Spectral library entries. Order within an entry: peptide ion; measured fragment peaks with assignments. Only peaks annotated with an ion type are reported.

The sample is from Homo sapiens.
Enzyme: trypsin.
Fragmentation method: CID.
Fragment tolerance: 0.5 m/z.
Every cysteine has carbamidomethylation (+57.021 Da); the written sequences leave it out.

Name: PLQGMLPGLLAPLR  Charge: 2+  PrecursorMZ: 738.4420
```
339.43(12.4) = b3
385.47(15.8) = y3
456.41(11.6) = y4
457.43(3.4) = y4 isotope
510.37(3.1) = b5-NH3
527.31(10.4) = b5
528.32(3.6) = b5 isotope
552.55(2.4) = y5-NH3
569.44(11.0) = y5
570.37(3.4) = y5 isotope
612.56(5.7) = a6
622.55(3.0) = b6-H2O
623.45(10.6) = b6-NH3
633.72(22.6) = y12^2
640.47(42.2) = b6
641.41(13.8) = b6 isotope
719.71(18.6) = b7-H2O
836.76(100.0) = y8
837.74(46.2) = y8 isotope
907.74(5.1) = b9
949.89(23.0) = y9
950.85(10.7) = y9 isotope
1020.68(11.9) = b10
1021.84(5.4) = b10 isotope
1080.90(5.6) = y10
1081.87(2.1) = y10 isotope
1091.84(11.4) = b11
1092.87(9.2) = b11 isotope
1137.87(23.3) = y11
1138.88(15.0) = y11 isotope
1265.94(4.7) = y12
```
Confidence in the match: almost certain, 99%

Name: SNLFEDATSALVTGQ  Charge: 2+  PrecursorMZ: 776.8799
```
305.32(34.0) = y3
404.30(44.7) = y4
405.38(4.8) = y4 isotope
434.46(5.6) = a4
462.45(6.0) = b4
499.40(7.1) = y5-H2O
517.30(75.0) = y5
518.41(19.0) = y5 isotope
573.38(11.5) = b5-H2O
588.38(37.4) = y6
589.48(9.2) = y6 isotope
591.37(20.6) = b5
592.46(9.7) = b5 isotope
658.54(4.1) = y7-NH3
675.47(100.0) = y7
676.54(24.3) = y7 isotope
706.50(14.4) = b6
847.67(11.9) = y9
848.66(5.8) = y9 isotope
860.51(14.6) = b8-H2O
878.56(69.7) = b8
879.55(15.9) = b8 isotope
962.60(38.6) = y10
963.75(15.3) = y10 isotope
1036.55(56.3) = b10
1037.57(22.1) = b10 isotope
1091.74(14.6) = y11
1092.72(7.1) = y11 isotope
1132.71(7.4) = b11-NH3
1149.72(63.3) = b11
1150.70(31.7) = b11 isotope
1230.78(9.6) = b12-H2O
1231.83(9.0) = b12-H2O isotope
1238.76(15.0) = y12
1239.83(8.0) = y12 isotope
1248.74(86.3) = b12
1249.78(46.3) = b12 isotope
1349.81(22.8) = b13
1350.85(16.2) = b13 isotope
1388.79(6.6) = b14-H2O
1389.93(6.2) = b14-H2O isotope
1406.87(6.2) = b14
```
Confidence in the match: almost certain, 99%